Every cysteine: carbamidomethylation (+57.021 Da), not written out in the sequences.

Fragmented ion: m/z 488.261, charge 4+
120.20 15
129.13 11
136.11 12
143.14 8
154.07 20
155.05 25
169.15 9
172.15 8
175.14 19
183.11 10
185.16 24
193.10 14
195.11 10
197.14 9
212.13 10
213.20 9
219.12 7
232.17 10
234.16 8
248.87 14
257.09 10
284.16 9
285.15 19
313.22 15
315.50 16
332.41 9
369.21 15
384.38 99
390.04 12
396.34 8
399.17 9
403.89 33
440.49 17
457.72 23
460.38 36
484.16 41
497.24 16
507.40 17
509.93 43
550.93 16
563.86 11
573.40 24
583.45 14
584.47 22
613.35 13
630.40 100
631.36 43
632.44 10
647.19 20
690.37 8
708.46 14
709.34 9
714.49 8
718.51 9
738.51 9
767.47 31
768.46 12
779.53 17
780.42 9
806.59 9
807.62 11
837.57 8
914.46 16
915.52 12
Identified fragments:
ion	m/z
y1 +R	175.14
y2 +G	232.17
y3 +H	369.21
y3^2+	185.16
y5 +GF	573.40
y6 +G	630.40
y7 +H	767.47
y7^2+	384.38
y8 +F	914.46
y9^2+ +V	507.40
y10^2+ +I	563.86
b2-17	183.11
b3-17	284.16
b7-17	708.46
b10-18^2+	509.93
a2	172.15
b13^3+ or b9-18^2+	460.38
a6 or b11-18^2+	583.45
y6-17 or y11^2+	613.35
precursor-18^4+	484.16
imm(F)	120.20
y6 isotope	631.36
y7 isotope	768.46
y8 isotope	915.52
Call: QATGRPNVIVFHGGFHGR, probability 99%
Mods: none | Chemical formula: C87H132N30O22 | Bond coverage: 9 of 17 | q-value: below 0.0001 | Source protein: (S)-3-amino-2-methylpropionate transaminase (MSMEI_2427, I7FBL3) | Organism: Mycolicibacterium smegmatis | Measured neutral mass: 1949.015 Da | Stretches of unproven order: Q1-V8, G14-F15

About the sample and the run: Organism(s): Mycolicibacterium smegmatis. Conditions of this sample: material: whole cells; medium: Middlebrook 7H9; time: mid-exponential phase (OD600 0.8); genotype: wild type. Protease used: trypsin. Note that the instrument was Orbitrap Fusion. Fragment m/z values are accurate only to about 0.5.